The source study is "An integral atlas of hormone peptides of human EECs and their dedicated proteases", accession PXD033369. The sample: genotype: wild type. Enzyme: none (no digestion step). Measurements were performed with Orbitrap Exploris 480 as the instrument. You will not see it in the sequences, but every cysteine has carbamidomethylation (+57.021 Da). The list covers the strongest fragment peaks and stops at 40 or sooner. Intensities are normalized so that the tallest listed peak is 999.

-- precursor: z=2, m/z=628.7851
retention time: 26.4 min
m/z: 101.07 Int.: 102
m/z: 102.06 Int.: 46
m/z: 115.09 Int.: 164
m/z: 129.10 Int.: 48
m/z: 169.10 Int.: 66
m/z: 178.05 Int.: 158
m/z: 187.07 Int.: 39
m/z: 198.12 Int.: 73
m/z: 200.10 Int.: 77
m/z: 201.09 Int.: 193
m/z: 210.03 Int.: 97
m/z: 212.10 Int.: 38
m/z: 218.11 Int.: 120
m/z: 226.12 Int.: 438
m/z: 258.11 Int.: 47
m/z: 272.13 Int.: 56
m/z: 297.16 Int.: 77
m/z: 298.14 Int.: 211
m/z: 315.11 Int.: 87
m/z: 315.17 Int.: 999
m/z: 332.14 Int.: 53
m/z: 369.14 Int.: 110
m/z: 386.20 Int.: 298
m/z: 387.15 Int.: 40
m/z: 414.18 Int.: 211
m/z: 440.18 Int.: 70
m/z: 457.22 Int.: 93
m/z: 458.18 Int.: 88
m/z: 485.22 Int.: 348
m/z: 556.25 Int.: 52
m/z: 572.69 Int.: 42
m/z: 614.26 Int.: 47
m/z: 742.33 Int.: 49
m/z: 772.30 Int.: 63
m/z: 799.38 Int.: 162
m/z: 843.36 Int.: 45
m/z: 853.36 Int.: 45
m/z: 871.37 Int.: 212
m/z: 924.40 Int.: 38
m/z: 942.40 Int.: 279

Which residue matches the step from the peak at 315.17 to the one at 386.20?
The step is 71.03; alanine (A) has residue mass 71.04 and matches it.

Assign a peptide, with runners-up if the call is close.
EGAEAPCGVAPQA (confidence 99%)

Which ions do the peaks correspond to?
m/z 218.11: y2
m/z 315.17: y3
m/z 386.20: y4
m/z 799.38: y8
m/z 187.07: b2
m/z 258.11: b3
m/z 387.15: b4
m/z 772.30: b8
m/z 871.37: b9
m/z 942.40: b10
m/z 200.10: y2-H2O
m/z 201.09: y2-NH3
m/z 297.16: y3-H2O
m/z 298.14: y3-NH3
m/z 369.14: b4-H2O
m/z 440.18: b5-H2O
m/z 853.36: b9-H2O
m/z 924.40: b10-H2O
m/z 102.06: a1
m/z 169.10: internal-AP
m/z 198.12: internal-PQ-CO
m/z 226.12: internal-PQ
m/z 272.13: internal-AEA
m/z 315.11: internal-PCG
m/z 414.18: internal-PCGV
m/z 485.22: internal-PCGVA
m/z 101.07: immonium Q

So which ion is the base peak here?
The ion y3 accounts for m/z 315.17: the last 3 residues (PQA), charge 1+.

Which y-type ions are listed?
y2, y3, y4 and y8.

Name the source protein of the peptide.
Prostasin (PRSS8, Q16651), residues 31 to 43.